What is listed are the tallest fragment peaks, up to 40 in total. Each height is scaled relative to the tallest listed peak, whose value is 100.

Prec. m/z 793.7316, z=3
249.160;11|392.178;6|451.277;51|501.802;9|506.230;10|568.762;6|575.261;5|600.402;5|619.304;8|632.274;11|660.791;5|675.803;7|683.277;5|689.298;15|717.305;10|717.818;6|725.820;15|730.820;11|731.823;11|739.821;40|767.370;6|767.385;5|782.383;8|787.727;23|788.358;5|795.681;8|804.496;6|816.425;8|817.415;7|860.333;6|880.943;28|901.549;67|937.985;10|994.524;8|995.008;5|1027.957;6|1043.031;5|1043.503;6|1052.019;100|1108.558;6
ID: YIDNIEDREDGGTPGFLQVIK 0.99
Chemical formula: C105H163N27O36; Share of listed intensity explained: 78%; Measured neutral mass: 2378.173 Da; Order not fixed by the main ion series: D7-D10, G15-F16, L17-K21
Assignments: a2 249.160, b3 392.178, y8 2+ 451.277, y9 2+ 501.802, b4 506.230, y5 600.402, b5 619.304, b10 2+ 632.274, b11 2+ 660.791, b12 2+ 689.298, b13-H2O 2+ 730.820, b13 2+ 739.821, prec-H2O 3+ 787.727, b14 2+ 788.358, y7 804.496, y15 2+ 816.425, y16 2+ 880.943, y8 901.549, y18 2+ 994.524, y19-H2O 2+ 1043.031, y19-NH3 2+ 1043.503, y19 2+ 1052.019, y20 2+ 1108.558

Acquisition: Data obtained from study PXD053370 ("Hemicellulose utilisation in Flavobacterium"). Taxonomy: Flavobacterium sp. F52. The enzyme used for digestion was trypsin. For these measurements the instrument was Orbitrap Fusion.